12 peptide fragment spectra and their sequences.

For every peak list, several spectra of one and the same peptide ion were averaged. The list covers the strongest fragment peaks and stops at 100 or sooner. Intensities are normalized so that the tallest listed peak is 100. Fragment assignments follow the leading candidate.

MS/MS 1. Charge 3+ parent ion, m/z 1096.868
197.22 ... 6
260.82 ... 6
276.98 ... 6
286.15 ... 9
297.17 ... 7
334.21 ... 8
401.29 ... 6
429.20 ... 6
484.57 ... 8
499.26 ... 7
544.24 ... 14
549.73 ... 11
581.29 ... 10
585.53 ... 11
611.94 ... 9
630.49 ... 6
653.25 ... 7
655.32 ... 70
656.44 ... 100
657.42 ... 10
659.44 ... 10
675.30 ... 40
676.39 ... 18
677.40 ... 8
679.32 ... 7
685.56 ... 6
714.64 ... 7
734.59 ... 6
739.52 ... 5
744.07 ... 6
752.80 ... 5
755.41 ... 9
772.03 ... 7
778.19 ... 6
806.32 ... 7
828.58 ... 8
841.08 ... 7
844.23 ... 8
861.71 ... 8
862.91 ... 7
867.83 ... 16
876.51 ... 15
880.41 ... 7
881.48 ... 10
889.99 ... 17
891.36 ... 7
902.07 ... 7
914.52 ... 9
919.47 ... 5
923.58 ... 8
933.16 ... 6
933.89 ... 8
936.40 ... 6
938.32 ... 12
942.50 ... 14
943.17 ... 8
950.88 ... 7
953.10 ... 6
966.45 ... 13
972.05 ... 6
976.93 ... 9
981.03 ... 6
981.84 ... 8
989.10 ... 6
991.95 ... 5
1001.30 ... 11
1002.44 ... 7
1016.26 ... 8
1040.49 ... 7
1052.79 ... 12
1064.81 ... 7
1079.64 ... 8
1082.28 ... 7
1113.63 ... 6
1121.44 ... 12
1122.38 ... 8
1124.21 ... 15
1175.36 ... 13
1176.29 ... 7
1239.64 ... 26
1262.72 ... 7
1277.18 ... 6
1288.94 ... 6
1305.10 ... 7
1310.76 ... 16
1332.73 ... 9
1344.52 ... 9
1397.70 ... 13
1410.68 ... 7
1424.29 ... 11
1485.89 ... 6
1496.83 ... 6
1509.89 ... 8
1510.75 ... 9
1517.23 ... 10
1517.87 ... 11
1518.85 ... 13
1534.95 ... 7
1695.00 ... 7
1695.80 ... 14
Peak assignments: 1239.64 y10, 889.99 b16^2+, 1310.76 y11, 544.24 y4, 1397.70 y12, 659.44 y5, 1510.75 y13, 755.41 y6-NH3
Peptide: KPWMNSYGHSLTTSTSISAPEQILDFSYK
Conf.: very likely
Bonds covered: 6 of 28

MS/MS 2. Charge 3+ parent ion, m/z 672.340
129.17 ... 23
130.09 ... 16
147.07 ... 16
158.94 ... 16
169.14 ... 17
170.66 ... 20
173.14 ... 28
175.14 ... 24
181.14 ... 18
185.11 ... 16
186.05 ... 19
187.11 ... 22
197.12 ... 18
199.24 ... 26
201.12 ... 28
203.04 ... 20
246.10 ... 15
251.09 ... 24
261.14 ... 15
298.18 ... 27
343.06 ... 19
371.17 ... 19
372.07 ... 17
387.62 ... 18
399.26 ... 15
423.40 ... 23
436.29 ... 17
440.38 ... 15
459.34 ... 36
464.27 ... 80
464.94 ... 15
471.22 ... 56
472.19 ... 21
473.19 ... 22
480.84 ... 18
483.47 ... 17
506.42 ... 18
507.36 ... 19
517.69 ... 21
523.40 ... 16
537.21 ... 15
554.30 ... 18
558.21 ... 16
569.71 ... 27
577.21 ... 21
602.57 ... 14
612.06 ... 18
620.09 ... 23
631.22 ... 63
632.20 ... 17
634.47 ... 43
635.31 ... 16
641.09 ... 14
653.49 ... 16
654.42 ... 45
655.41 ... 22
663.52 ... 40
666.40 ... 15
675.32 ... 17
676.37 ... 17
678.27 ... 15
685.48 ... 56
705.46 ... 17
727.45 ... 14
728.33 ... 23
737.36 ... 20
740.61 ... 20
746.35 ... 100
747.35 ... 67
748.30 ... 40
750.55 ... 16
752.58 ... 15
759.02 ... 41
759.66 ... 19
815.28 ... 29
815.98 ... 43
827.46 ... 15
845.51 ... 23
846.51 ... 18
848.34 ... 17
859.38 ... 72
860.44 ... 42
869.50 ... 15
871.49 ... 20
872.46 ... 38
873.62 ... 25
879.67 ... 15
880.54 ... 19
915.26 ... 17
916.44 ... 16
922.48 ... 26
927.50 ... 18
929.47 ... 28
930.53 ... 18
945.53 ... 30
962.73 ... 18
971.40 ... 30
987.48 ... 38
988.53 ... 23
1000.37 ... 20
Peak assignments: 746.35 y7, 859.38 y8, 631.22 y6, 860.44 y8 isotope, 987.48 y9, 459.34 y4, 298.18 b3-H2O, 175.14 y1, 988.53 y9 isotope, 728.33 y7-H2O, 203.04 b2, 632.20 y6 isotope, 246.10 y2
Peptide: DSLGATLQELQLDGDVNAR
Conf.: near certain
Bonds covered: 8 of 18

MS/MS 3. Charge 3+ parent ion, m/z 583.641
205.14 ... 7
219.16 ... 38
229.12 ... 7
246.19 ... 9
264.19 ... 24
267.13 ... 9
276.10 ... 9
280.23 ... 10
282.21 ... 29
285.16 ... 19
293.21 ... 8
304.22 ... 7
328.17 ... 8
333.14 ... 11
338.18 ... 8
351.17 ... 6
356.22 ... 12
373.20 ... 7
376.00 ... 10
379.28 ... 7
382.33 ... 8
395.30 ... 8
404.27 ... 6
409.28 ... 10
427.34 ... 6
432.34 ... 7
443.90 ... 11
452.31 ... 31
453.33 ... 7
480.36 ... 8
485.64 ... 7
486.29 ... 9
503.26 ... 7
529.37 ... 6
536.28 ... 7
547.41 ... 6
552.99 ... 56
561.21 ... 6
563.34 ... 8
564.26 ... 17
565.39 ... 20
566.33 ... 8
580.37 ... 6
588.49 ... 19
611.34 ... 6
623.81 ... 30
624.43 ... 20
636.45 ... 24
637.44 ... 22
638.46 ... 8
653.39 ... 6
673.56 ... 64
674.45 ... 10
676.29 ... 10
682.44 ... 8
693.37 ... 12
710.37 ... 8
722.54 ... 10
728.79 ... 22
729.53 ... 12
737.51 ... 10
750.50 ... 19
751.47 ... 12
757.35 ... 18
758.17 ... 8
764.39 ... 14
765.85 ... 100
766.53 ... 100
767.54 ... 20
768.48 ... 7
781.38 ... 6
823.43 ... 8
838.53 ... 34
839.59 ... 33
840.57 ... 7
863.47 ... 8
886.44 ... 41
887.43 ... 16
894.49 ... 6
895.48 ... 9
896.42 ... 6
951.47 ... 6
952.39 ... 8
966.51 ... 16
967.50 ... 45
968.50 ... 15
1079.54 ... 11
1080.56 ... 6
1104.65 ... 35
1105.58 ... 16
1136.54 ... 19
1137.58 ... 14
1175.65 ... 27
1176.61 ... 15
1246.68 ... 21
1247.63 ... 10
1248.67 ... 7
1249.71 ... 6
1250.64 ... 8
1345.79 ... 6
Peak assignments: 765.85 y15^2+, 673.56 y13^2+, 552.99 y10^2+, 967.50 y9, 219.16 b2, 1104.65 y10, 838.53 y8, 623.81 y12^2+, 1175.65 y11, 636.45 y6, 1246.68 y12, 565.39 y5, 588.49 y11^2+, 750.50 y7-NH3, 1105.58 y10 isotope, 968.50 y9 isotope, 1176.61 y11 isotope, 764.39 b8-H2O, 751.47 y7-NH3 isotope, 737.51 y14^2+ or b15^2+, 1247.63 y12 isotope, 276.10 y2 or b3, 566.33 y5 isotope, 503.26 b5, 547.41 y5-H2O, 894.49 b9-NH3, 1345.79 y13, 404.27 b4
Peptide: AFGQVAAHEAMAL(+6.02)GIEK
Conf.: near certain
Bonds covered: 9 of 16

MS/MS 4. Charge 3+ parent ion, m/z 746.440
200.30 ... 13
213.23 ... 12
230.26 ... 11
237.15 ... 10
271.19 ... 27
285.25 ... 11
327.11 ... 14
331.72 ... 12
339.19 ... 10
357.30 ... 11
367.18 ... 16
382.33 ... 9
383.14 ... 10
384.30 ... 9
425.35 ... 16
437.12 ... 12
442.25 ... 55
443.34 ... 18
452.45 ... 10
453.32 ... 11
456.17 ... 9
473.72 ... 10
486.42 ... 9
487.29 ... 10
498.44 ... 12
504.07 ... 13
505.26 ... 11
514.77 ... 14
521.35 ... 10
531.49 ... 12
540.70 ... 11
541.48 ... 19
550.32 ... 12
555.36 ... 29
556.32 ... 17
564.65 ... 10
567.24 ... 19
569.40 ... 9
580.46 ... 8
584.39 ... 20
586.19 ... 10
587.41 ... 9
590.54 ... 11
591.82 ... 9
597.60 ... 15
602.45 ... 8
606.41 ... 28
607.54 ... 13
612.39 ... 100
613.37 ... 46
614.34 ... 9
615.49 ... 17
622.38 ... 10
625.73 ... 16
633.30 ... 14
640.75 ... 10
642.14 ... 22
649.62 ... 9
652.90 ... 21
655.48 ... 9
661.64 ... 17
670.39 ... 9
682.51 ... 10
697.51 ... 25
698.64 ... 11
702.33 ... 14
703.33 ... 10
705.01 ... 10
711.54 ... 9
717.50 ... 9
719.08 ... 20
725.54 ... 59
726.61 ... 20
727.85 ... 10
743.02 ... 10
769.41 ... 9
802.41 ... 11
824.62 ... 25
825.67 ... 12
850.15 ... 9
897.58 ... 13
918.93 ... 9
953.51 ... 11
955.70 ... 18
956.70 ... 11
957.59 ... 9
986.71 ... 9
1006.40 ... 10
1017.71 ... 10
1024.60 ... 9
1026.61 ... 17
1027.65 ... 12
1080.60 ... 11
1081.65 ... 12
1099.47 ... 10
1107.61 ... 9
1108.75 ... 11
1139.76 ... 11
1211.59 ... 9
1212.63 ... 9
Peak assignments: 612.39 y6, 725.54 y7, 442.25 y4, 613.37 y6 isotope, 555.36 y5, 271.19 b3, 824.62 y8, 697.51 b7, 642.14 b14^2+, 726.61 y7 isotope, 584.39 b6, 955.70 y9, 443.34 y4 isotope, 1026.61 y10, 825.67 y8 isotope, 453.32 b5-H2O, 1139.76 y11, 698.64 b7 isotope, 956.70 y9 isotope
Peptide: AQALSLIATGTALAMVLGLPLGR
Conf.: near certain
Bonds covered: 11 of 22

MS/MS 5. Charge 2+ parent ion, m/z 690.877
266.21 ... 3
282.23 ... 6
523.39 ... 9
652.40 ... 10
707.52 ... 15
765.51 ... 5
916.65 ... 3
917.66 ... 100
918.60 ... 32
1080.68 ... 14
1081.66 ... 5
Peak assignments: 917.66 y9, 918.60 y9 isotope, 707.52 y7, 1080.68 y10, 523.39 y5, 1081.66 y10 isotope, 266.21 y2
Peptide: GDQYPIALEGAL(+6.02)K
Conf.: very likely
Bonds covered: 5 of 12

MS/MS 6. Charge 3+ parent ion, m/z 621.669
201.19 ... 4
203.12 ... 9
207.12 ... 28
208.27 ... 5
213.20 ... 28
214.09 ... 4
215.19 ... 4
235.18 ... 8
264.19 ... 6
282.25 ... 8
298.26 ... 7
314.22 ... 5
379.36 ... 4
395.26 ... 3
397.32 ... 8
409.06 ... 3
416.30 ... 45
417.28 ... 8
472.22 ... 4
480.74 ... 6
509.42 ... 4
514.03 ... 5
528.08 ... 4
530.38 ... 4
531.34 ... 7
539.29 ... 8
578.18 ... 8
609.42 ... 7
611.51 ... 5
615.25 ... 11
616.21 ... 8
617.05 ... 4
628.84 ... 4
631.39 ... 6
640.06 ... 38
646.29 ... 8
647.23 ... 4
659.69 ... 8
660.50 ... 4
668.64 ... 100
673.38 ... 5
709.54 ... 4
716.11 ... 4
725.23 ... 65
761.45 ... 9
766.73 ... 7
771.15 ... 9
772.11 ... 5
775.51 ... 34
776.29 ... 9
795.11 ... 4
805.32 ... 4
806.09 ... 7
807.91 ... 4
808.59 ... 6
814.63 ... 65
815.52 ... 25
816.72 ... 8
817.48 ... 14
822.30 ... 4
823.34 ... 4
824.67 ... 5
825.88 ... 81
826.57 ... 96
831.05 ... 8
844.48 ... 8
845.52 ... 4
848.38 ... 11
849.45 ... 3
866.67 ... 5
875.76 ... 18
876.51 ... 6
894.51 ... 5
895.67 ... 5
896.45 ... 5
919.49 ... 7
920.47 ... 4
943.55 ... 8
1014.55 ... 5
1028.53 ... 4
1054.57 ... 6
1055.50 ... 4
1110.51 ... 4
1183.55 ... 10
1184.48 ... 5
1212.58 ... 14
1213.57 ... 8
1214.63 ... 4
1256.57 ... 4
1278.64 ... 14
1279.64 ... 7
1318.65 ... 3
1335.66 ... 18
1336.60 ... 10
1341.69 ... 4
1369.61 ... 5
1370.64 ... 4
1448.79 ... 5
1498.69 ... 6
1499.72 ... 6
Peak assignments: 668.64 y12^2+, 825.88 y15^2+, 725.23 y13^2+, 640.06 y11^2+, 775.51 y14^2+, 213.20 b2, 1335.66 y12, 875.76 y16^2+, 1278.64 y11, 1336.60 y12 isotope, 659.69 y12-H2O^2+ or y12-NH3^2+, 397.32 b4-H2O, 1279.64 y11 isotope, 876.51 y7-H2O, 894.51 y7, 1448.79 y13, 314.22 b3, 1110.51 y9, 509.42 y4, 395.26 y3
Peptide: IVTTLGPATDRDNNL(+6.02)EK
Conf.: near certain
Bonds covered: 10 of 16

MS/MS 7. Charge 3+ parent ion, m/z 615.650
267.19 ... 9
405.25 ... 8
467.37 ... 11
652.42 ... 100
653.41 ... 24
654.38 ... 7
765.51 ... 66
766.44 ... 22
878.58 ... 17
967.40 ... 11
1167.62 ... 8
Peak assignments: 652.42 y8, 765.51 y9, 653.41 y8 isotope, 766.44 y9 isotope, 878.58 y10, 967.40 b9, 467.37 y5, 1167.62 y12, 405.25 b4
Peptide: GYALAAMC(+57.02)EILGGAL(+6.02)SGGK
Conf.: very likely
Bonds covered: 6 of 18

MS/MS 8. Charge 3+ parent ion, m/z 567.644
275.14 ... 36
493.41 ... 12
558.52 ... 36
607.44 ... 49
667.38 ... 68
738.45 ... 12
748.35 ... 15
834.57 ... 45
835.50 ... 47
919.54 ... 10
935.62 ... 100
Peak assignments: 935.62 y8, 667.38 b5, 607.44 y5, 834.57 y7, 275.14 b2, 748.35 b6-H2O, 493.41 y4, 738.45 a6
Peptide: HHQTYVTNLNNL(+6.02)IK
Conf.: very likely
Bonds covered: 6 of 13

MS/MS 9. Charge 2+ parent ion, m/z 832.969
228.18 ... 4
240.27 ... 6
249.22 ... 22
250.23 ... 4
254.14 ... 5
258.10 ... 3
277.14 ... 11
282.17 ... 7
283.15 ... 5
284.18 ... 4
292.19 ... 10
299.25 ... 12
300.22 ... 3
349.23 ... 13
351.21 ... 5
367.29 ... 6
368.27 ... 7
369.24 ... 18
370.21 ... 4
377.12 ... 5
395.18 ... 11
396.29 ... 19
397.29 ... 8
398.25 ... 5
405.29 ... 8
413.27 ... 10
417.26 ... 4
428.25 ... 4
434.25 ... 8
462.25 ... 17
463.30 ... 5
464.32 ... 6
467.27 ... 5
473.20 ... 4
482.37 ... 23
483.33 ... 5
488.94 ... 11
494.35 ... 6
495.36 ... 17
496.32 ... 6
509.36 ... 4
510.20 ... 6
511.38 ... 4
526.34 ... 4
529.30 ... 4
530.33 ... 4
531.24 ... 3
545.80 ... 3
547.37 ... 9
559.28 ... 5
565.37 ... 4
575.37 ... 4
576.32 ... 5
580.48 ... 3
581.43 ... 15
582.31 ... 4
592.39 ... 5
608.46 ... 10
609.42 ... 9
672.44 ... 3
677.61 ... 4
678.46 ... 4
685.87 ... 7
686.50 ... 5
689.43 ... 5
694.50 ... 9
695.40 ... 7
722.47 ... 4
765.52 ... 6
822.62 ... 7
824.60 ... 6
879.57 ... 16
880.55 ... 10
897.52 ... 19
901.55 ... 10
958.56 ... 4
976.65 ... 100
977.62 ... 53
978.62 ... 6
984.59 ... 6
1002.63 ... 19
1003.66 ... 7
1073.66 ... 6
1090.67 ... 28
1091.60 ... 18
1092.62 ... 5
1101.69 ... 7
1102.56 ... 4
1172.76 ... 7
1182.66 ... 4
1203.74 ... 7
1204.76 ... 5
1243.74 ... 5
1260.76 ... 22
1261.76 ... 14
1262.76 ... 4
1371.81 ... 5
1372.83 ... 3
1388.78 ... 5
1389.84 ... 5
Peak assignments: 976.65 y10, 977.62 y10 isotope, 1090.67 y11, 482.37 y4, 249.22 a2, 1260.76 y13, 1091.60 y11 isotope, 462.25 b4, 879.57 y9, 581.43 y5, 1261.76 y13 isotope, 488.94 y10^2+, 277.14 b2, 880.55 y9 isotope, 547.37 a5, 694.50 y6, 405.29 b3, 434.25 a4, 822.62 y8, 1203.74 y12, 1073.66 y11-NH3, 464.32 y4-H2O, 765.52 y7, 1389.84 b14, 483.33 y4 isotope, 689.43 b6, 1243.74 y13-NH3, 463.30 b4 isotope, 1388.78 y14, 1204.76 y12 isotope, 582.31 y5 isotope, 575.37 b5, 958.56 y10-H2O, 672.44 b6-NH3
Peptide: IYQGLNPGGALVL(+6.02)SEK
Conf.: near certain
Bonds covered: 12 of 15

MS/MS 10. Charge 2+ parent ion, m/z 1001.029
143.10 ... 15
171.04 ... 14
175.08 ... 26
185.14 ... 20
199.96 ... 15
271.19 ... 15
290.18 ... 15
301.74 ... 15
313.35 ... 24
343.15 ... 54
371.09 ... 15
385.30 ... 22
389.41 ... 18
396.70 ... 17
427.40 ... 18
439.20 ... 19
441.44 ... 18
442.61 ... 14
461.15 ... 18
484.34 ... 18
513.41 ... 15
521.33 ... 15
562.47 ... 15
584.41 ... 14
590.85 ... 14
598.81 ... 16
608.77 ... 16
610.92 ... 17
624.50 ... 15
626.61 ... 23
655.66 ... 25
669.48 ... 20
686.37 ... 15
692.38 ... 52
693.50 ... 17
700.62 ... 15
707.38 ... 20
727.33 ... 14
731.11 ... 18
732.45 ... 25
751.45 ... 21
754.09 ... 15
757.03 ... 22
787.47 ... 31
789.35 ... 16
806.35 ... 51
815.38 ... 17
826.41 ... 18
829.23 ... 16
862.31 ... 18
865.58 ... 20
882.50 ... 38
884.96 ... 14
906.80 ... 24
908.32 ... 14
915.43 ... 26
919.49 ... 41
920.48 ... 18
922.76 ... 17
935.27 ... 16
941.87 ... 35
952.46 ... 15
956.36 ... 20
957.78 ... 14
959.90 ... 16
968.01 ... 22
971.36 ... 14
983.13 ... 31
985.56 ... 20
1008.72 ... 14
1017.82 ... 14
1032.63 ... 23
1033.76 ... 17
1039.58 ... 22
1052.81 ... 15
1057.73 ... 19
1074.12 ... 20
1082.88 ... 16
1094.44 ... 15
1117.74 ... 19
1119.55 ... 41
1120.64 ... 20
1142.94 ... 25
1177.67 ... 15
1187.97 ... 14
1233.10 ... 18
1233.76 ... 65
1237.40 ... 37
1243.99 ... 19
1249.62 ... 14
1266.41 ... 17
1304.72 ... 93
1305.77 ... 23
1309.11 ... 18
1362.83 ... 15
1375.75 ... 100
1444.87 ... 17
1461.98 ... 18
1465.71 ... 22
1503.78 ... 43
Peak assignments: 1375.75 y13, 1304.72 y12, 1233.76 y11, 343.15 y3-NH3, 692.38 y6, 806.35 y7, 1503.78 y14, 919.49 y8, 1119.55 y10, 882.50 b9, 175.08 y1, 1305.77 y12 isotope, 1032.63 y9, 751.45 b8-NH3, 669.48 a7, 1120.64 y10 isotope, 920.48 y8 isotope, 1033.76 y9 isotope, 693.50 y6 isotope, 789.35 y7-NH3, 952.46 b10-NH3, 143.10 a2, 1177.67 b12-H2O, 171.04 b2
Peptide: LGIDVQAANSLLNNAFGQR
Conf.: near certain
Bonds covered: 11 of 18

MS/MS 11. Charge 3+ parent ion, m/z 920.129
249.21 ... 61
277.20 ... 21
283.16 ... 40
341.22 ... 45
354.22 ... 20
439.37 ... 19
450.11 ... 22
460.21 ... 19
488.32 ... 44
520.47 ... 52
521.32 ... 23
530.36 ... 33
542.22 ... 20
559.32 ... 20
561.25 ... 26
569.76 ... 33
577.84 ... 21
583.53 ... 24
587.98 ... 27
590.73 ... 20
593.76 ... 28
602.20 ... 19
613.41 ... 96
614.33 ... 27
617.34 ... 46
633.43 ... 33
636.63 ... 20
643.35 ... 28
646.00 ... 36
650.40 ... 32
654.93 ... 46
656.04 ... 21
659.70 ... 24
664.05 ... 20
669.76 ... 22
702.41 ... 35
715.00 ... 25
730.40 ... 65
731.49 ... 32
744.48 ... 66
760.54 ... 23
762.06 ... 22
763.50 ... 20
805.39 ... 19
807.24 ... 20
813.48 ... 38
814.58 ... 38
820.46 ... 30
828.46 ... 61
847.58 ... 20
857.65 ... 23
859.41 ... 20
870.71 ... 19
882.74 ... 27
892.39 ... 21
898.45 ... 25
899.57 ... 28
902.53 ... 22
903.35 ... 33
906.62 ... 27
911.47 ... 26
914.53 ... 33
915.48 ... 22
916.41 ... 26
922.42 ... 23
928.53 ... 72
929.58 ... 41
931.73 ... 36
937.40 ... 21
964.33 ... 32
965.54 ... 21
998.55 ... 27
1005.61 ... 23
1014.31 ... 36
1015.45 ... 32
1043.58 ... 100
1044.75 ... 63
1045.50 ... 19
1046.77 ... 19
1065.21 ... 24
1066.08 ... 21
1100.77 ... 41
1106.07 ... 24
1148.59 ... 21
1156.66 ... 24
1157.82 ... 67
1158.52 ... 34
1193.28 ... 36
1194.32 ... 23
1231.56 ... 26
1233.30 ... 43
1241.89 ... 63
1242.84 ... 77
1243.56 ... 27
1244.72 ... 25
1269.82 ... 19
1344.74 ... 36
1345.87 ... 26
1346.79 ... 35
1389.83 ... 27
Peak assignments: 1043.58 y9, 613.41 y5, 928.53 y8, 1157.82 y22^2+, 744.48 y6, 1044.75 y9 isotope, 1241.89 y24^2+, 828.46 y24^3+, 249.21 a2, 929.58 y8 isotope, 1100.77 y21^2+, 1344.74 y12, 1193.28 y23^2+, 914.53 parent-H2O^3+, 964.33 y18^2+, 643.35 y18^3+, 906.62 y17^2+, 882.74 y25^3+, 1243.56 y11, 614.33 y5 isotope, 916.41 b18^2+, 1345.87 y12 isotope, 1244.72 y11 isotope, 1065.21 y20^2+, 1156.66 y10, 857.65 y7, 277.20 b2, 559.32 b5
Peptide: LYPANATTN(+0.98)SSHGVTSIDAIMPVLER
Conf.: very likely
Bonds covered: 16 of 25

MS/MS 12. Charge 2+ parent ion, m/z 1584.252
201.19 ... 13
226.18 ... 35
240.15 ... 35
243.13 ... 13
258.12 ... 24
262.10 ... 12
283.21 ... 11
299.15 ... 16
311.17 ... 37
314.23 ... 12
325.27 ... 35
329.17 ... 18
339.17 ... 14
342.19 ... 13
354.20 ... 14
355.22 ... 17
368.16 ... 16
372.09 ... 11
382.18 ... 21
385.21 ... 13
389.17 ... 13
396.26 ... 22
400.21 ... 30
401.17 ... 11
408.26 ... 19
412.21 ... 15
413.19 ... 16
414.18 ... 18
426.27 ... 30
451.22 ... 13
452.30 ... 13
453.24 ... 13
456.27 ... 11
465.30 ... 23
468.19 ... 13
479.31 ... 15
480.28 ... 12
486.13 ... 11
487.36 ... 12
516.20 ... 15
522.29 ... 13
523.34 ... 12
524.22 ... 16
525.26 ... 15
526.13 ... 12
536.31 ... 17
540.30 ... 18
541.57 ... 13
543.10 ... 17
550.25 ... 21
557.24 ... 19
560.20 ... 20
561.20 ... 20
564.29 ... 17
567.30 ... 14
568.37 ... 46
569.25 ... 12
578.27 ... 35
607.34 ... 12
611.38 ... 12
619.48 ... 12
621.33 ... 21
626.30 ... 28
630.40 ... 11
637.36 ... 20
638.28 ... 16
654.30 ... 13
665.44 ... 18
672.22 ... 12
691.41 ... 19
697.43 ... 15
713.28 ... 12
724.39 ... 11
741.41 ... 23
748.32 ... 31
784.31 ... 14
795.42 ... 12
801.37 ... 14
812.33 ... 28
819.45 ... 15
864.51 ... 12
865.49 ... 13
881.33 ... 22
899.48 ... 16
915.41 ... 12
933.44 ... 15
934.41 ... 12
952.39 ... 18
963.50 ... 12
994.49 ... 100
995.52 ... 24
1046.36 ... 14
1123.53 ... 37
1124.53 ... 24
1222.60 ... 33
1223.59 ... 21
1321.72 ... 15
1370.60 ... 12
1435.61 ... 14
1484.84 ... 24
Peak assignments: 568.37 b7, 311.17 b4-H2O, 578.27 y6, 748.32 y8, 400.21 b5, 621.33 b8-H2O, 550.25 b7-H2O, 382.18 b5-H2O, 560.20 y6-H2O, 691.41 y7, 540.30 a7, 329.17 b4, 819.45 y9, 933.44 y10, 479.31 b6-H2O, 801.37 y9-H2O, 1046.36 y11, 569.25 b7 isotope, 963.50 b11, 262.10 y2, 864.51 b10, 915.41 y10-H2O, 611.38 a8, 401.17 b5 isotope
Peptide: AAGEAPAAPQVTAEDASASLAELLNAGLGGSDNE
Conf.: very likely
Bonds covered: 12 of 33

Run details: Sample: Escherichia coli. Fragmentation by HCD. Fragment m/z values are accurate only to about 0.5.